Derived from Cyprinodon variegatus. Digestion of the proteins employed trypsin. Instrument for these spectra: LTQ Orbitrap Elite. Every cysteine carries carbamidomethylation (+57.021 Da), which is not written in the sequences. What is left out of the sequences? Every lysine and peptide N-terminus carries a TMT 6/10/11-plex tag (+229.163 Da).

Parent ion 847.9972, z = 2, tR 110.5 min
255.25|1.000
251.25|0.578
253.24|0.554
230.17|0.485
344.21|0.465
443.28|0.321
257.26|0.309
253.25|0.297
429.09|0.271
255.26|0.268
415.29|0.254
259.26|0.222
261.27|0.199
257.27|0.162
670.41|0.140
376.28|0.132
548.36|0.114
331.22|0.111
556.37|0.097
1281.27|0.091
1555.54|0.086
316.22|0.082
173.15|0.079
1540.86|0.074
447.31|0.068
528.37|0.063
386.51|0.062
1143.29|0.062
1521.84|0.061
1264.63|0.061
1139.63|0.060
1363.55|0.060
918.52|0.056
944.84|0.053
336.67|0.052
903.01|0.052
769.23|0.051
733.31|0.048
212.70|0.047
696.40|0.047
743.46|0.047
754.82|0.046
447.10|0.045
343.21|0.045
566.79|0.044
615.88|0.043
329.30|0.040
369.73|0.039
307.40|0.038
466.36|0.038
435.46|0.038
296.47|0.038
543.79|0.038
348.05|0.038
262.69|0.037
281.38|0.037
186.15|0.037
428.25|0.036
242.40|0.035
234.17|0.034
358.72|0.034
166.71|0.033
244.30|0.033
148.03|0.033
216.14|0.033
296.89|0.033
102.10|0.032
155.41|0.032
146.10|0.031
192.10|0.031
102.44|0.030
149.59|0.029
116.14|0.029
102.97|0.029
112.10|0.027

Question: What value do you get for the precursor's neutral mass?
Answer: Using (m/z − 1.00728) × 2, the mass is 1693.980 Da.

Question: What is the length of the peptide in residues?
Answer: 11 residues.

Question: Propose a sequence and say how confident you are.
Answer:
1) NVINTFTQTAK: 99%

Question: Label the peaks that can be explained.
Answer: 230.17 [intact tag] | 316.22 [a1] | 344.21 [b1] | 376.28 [y1] | 415.29 [a2] | 428.25 [internal VINT] | 443.28 [b2] | 447.31 [y2] | 528.37 [a3] | 548.36 [y3] | 556.37 [b3] | 670.41 [b4] | 918.52 [b6] | 1139.63 [y8]

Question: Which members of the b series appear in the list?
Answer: b1, b2, b3, b4 and b6.

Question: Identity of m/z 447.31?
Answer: What appears at m/z 447.31 is y2, namely the last 2 residues (AK), charge 1+.

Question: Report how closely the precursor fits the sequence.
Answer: Theoretical m/z 847.9957; mass error +1.8 ppm.

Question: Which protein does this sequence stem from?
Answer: NADPH:adrenodoxin oxidoreductase, mitochondrial (A0A3Q2E0K1), residues 96 to 106.